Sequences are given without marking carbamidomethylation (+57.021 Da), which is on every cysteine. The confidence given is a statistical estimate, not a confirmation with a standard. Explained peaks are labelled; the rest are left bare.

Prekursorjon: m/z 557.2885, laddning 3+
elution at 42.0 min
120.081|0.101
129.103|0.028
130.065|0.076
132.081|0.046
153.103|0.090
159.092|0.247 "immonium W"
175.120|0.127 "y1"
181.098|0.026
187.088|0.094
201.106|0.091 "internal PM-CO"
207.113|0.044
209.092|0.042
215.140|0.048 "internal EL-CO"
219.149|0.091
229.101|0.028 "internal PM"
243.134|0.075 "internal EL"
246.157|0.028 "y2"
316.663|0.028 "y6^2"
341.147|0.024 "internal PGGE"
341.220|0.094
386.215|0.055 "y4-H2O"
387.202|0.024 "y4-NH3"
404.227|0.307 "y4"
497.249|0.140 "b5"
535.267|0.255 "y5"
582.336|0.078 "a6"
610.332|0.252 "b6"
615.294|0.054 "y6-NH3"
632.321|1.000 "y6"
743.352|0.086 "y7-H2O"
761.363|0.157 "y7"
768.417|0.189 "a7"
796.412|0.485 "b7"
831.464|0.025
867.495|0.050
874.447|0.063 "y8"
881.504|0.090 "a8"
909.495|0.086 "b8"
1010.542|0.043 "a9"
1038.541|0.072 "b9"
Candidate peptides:
1. RPGGELWIEPMGTAR [0.99]
PTMs: none | Molecular formula: C73H116N22O21S | Calculated mass: 1668.8406 Da | Intensity explained: 84% | Neutral mass: 1668.844 Da | Order not fixed by the main ion series: R1-E5, G12-T13

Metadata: The sample was prepared from Homo sapiens. Which fragmentation method? HCD.